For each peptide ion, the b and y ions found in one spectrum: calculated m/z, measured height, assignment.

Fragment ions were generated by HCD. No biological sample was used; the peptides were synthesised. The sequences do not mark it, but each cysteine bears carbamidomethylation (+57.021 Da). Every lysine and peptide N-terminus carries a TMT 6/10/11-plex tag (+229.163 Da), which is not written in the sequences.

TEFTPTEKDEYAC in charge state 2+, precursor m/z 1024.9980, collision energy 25
```text
179.048 : 2.0 y1
250.086 : 2.0 y2
331.218 : 13.0 b1
460.260 : 21.0 b2
607.329 : 19.0 b3
671.313 : 3.0 y9^2
696.892 : 16.0 b8^2
708.377 : 44.0 b4
754.406 : 100.0 b9^2
818.927 : 41.0 b10^2
900.459 : 45.0 b11^2
906.477 : 3.0 b6
935.977 : 94.0 b12^2
1014.476 : 13.0 y6
1035.520 : 11.0 b7
1143.519 : 3.0 y7
1341.619 : 16.0 y9
1442.667 : 6.0 y10
1589.735 : 3.0 y11
```

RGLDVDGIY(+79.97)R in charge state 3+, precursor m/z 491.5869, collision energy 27
```text
175.119 : 5.0 y1
193.639 : 1.0 b1^2
278.692 : 2.0 b3^2
294.631 : 1.0 y4^2
336.206 : 100.0 b4^2
352.144 : 2.0 y5^2
385.740 : 7.0 b5^2
418.149 : 5.0 y2
443.253 : 79.0 b6^2
471.764 : 6.0 b7^2
528.306 : 11.0 b8^2
531.233 : 2.0 y3
588.254 : 40.0 y4
649.821 : 6.0 b9^2
703.281 : 10.0 y5
802.349 : 21.0 y6
```

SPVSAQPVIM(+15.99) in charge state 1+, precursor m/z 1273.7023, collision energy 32
```text
166.053 : 2.0 y1
279.137 : 6.0 y2
317.202 : 13.0 b1
475.258 : 14.0 y4
513.323 : 13.0 b3
600.355 : 17.0 b4
603.317 : 1.0 y5
671.393 : 33.0 b5
799.451 : 100.0 b6
896.504 : 7.0 b7
957.507 : 4.0 y9
995.572 : 28.0 b8
1108.656 : 22.0 b9
```

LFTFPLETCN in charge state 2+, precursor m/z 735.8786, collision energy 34
```text
133.061 : 6.0 y1
293.091 : 44.0 y2
343.254 : 11.0 b1
394.139 : 18.0 y3
490.323 : 14.0 b2
523.182 : 1.0 y4
591.370 : 37.0 b3
733.319 : 9.0 y6
738.439 : 100.0 b4
835.492 : 5.0 b5
880.387 : 1.0 y7
948.576 : 28.0 b6
1077.618 : 29.0 b7
1178.666 : 10.0 b8
```

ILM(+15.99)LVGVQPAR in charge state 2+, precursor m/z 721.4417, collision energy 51
```text
175.119 : 86.0 y1
246.156 : 4.0 y2
343.209 : 37.0 y3
343.254 : 100.0 b1
456.338 : 73.0 b2
471.267 : 6.0 y4
570.336 : 4.0 y5
603.374 : 18.0 b3
627.357 : 15.0 y6
716.458 : 6.0 b4
726.426 : 11.0 y7
815.526 : 1.0 b5
839.510 : 10.0 y8
872.548 : 2.0 b6
```

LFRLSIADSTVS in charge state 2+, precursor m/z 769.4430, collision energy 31
```text
205.118 : 6.0 y2
343.254 : 4.0 b1
480.316 : 4.0 b6^2
490.323 : 1.0 b2
515.834 : 6.0 b7^2
573.348 : 100.0 b8^2
616.864 : 18.0 b9^2
646.424 : 2.0 b3
667.388 : 85.0 b10^2
716.922 : 67.0 b11^2
846.540 : 1.0 b5
959.624 : 2.0 b6
1030.661 : 3.0 b7
1145.688 : 4.0 b8
1195.632 : 2.0 y11
1232.720 : 3.0 b9
1333.768 : 7.0 b10
```

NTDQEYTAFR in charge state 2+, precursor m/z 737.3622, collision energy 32
```text
175.119 : 63.0 y1
322.187 : 7.0 y2
344.213 : 34.0 b1
393.224 : 9.0 y3
445.261 : 12.0 b2
494.272 : 8.0 y4
560.288 : 100.0 b3
657.336 : 39.0 y5
688.346 : 25.0 b4
786.378 : 7.0 y6
817.389 : 72.0 b5
914.437 : 83.0 y7
980.452 : 25.0 b6
1029.464 : 16.0 y8
1081.500 : 21.0 b7
1130.511 : 21.0 y9
1152.537 : 27.0 b8
1299.605 : 22.0 b9
```